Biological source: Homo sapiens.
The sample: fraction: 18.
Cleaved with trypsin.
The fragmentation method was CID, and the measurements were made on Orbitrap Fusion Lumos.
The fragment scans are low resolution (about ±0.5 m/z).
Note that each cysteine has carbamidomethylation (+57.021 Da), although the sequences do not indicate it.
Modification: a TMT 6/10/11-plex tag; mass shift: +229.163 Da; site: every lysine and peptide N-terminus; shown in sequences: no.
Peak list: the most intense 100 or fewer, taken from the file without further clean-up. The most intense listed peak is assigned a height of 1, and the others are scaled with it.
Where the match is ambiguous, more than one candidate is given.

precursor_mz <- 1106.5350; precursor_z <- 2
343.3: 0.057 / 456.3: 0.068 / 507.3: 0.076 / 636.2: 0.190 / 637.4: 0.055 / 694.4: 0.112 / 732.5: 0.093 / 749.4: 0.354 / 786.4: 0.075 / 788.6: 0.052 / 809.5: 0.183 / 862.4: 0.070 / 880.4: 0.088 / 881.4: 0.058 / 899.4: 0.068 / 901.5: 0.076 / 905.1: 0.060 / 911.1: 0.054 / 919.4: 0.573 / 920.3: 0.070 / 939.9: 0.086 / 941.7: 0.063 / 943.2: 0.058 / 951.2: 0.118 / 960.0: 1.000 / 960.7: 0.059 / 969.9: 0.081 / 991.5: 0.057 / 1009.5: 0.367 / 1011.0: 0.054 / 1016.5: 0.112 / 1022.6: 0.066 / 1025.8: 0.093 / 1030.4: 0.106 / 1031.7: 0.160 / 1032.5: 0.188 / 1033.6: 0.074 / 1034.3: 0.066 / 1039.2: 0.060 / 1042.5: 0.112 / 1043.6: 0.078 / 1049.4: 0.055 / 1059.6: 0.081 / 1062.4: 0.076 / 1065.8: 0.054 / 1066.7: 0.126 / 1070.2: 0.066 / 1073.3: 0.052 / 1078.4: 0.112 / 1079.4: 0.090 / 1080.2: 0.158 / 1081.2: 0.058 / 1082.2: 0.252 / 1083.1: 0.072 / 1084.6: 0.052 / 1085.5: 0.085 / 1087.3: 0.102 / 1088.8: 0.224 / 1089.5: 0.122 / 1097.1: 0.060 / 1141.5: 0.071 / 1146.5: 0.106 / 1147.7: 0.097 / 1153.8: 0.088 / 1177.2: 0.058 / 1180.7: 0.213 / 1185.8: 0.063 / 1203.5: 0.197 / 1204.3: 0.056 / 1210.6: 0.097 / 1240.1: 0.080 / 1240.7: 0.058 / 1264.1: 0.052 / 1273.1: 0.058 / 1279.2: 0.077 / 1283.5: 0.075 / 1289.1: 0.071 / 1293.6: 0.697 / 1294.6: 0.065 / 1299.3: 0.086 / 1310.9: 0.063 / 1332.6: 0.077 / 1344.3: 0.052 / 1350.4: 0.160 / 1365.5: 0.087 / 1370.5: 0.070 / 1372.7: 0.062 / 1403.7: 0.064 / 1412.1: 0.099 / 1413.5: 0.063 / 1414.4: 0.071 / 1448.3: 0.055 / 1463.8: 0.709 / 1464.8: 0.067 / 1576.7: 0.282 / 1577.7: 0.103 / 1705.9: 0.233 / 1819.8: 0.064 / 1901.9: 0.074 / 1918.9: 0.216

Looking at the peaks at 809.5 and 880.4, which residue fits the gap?
A difference of 70.9 is observed; it matches alanine (A), residue mass 71.0.

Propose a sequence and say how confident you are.
ISYTDAEGNLGLLENVCD
How sure: 99%

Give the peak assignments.
343.3 b(1), 507.3 y(4), 636.2 y(5), 637.4 y(5) iso1, 694.4 b(4), 749.4 y(6), 809.5 b(5), 880.4 b(6), 881.4 b(6) iso1, 901.5 y(8)-H2O, 919.4 y(8), 920.3 y(8) iso1, 991.5 b(7)-H2O, 1009.5 b(7), 1032.5 y(9), 1033.6 y(9) iso1, 1066.7 b(8), 1146.5 y(10), 1180.7 b(9), 1203.5 y(11), 1293.6 b(10), 1294.6 b(10) iso1, 1403.7 y(13), 1463.8 b(12), 1464.8 b(12) iso1, 1576.7 b(13), 1577.7 b(13) iso1, 1705.9 b(14), 1819.8 b(15), 1901.9 b(16)-NH3, 1918.9 b(16)

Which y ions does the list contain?
y4, y5, y6, y8, y9, y10, y11 and y13.

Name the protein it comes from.
WD repeat and HMG-box DNA-binding protein 1 (WDHD1, O75717), residues 288 to 305.

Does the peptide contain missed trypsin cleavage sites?
None.